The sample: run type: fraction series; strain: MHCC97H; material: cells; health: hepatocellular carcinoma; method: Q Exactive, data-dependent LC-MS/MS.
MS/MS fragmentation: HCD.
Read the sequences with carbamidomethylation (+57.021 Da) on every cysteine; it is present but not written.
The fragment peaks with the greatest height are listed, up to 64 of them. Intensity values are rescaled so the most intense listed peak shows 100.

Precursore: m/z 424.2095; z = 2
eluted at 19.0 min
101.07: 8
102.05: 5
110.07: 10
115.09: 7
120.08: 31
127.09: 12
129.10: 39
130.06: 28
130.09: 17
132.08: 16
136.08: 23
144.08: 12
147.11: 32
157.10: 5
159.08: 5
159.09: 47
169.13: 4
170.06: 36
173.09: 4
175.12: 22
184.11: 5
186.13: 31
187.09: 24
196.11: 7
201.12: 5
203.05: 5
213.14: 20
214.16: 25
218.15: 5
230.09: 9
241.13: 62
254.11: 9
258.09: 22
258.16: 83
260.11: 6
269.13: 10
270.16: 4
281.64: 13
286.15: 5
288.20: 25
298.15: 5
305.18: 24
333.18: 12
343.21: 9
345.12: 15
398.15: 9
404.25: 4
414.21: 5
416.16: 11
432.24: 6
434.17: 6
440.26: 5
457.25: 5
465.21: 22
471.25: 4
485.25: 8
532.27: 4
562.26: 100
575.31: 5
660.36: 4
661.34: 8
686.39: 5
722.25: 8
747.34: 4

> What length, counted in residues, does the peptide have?
The peptide has 7 residues.

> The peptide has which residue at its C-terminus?
That is lysine (K).

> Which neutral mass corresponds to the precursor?
It is 846.404 Da, since (m/z − 1.00728) × 2 gives that value.

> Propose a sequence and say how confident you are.
WVPCSAK [firm, 99%]

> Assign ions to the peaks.
ion	m/z
y1-H2O+	129.10
y1-NH3+	130.09
y1+	147.11
imm(W)	159.09
y2-NH3+	201.12
y2+	218.15
a2+	258.16
y5++	281.64
b2+	286.15
y3+	305.18
int PCS	345.12
int PCSA	416.16
y4+	465.21
y5+	562.26
y6+	661.34

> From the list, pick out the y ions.
y1, y2, y3, y4, y5 and y6.

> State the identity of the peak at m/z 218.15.
The ion at m/z 218.15 is y2+, corresponding to the last 2 residues (AK), charge 1+.

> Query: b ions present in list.
b2.

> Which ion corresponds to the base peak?
m/z 562.26 is labelled y5+, which refers to the last 5 residues (PCSAK), charge 1+.